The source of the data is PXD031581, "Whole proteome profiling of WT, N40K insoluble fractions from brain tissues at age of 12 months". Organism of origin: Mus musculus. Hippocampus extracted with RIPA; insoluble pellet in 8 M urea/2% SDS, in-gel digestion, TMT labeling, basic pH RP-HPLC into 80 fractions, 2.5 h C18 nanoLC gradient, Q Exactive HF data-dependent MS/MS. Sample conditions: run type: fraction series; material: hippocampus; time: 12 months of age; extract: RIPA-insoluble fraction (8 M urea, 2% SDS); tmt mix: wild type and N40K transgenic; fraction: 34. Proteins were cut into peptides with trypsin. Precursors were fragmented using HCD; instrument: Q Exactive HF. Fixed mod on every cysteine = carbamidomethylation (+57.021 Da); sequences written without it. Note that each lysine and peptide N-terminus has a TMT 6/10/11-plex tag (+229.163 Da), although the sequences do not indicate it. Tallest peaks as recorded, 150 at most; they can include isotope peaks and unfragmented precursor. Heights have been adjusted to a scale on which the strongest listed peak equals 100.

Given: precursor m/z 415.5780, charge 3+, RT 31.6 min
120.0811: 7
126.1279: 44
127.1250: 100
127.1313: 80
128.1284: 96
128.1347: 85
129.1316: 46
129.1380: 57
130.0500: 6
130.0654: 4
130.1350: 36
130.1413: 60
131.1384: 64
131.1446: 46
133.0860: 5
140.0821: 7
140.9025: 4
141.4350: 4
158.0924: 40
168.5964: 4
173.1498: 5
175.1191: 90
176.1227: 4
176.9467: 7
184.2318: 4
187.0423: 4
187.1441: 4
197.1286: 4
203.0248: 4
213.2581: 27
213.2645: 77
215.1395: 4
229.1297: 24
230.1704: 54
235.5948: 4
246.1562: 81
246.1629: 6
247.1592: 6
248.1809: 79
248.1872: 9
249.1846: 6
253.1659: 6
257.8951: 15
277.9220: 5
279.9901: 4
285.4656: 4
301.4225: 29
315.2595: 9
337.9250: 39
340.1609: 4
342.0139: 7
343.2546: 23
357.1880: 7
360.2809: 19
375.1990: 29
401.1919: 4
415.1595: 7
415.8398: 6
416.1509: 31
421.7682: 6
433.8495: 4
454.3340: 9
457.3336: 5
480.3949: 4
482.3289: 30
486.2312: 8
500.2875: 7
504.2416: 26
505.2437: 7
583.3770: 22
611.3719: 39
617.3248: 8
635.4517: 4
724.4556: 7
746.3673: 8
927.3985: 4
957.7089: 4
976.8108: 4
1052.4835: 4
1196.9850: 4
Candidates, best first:
1) LRELEEAR, 0.99
Chemical formula: C50[13C]4H94N15[15N]O17 | Precursor error: +2.8 ppm | Intensity explained: 70% | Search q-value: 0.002 | Protein match: Coiled-coil domain-containing protein 102A (Ccdc102a, Q3TMW1) | Position in protein: 76-83 | Taxon: Mus musculus
Peaks accounted for: reporter ion = 126.1279; reporter ion = 127.1250; reporter ion = 127.1313; reporter ion = 128.1284; reporter ion = 128.1347; reporter ion = 129.1316; reporter ion = 129.1380; reporter ion = 130.1350; reporter ion = 130.1413; reporter ion = 131.1384; reporter ion = 131.1446; y1-NH3 = 158.0924; y1 = 175.1191; y1 13C = 176.1227; y2-NH3 = 229.1297; intact tag = 230.1704; y2 = 246.1562; y2 13C = 247.1592; a1 = 315.2595; b1 = 343.2546; y3-H2O = 357.1880; y3 = 375.1990; b2-NH3 = 482.3289; y4-H2O = 486.2312; b6^2+ = 500.2875; y4 = 504.2416; y4 13C = 505.2437; b3-NH3 = 611.3719; y5 = 617.3248; b4-NH3 = 724.4556; y6 = 746.3673